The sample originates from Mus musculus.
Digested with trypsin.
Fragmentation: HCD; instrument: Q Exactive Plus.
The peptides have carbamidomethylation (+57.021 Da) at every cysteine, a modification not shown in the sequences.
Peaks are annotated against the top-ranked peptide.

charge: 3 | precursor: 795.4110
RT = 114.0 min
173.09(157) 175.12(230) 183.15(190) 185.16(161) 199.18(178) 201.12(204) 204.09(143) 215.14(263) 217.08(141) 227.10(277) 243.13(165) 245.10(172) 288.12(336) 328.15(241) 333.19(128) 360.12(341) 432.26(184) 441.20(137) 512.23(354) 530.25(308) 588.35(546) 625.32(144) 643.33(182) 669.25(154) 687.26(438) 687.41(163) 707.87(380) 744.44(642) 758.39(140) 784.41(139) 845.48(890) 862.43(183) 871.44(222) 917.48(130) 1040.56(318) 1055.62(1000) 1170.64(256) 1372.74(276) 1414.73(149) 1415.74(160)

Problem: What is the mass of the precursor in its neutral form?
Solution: (m/z − 1.00728) × 3 = 2383.211 Da.

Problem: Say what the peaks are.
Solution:
175.12  y1
201.12  internal LS
215.14  a2
217.08  internal SE
227.10  internal PE
243.13  b2
245.10  internal PM(ox)
288.12  internal SEA
328.15  internal PET
333.19  y3
360.12  internal PM(ox)D
432.26  y4
441.20  b4-H2O
512.23  b5-H2O
530.25  b5
588.35  y6
625.32  b6-H2O
643.33  b6
687.26  internal PETPM(ox)D
687.41  y7
707.87  y14^2+
744.44  y8
758.39  y15^2+
845.48  y9
862.43  y17-H2O^2+
871.44  y17^2+
1055.62  y11
1170.64  y12
1414.73  y14
1415.74  y14 M+1

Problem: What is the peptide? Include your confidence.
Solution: ELSEALPETPM(ox)DPITGVGVVASR
Confidence: 90%

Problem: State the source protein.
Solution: Multivesicular body subunit 12B (Mvb12b, Q6KAU4), residues 35 to 57.

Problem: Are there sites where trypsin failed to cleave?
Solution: None were missed.

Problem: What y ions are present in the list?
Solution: y1, y3, y4, y6, y7, y8, y9, y11, y12, y14, y15 and y17.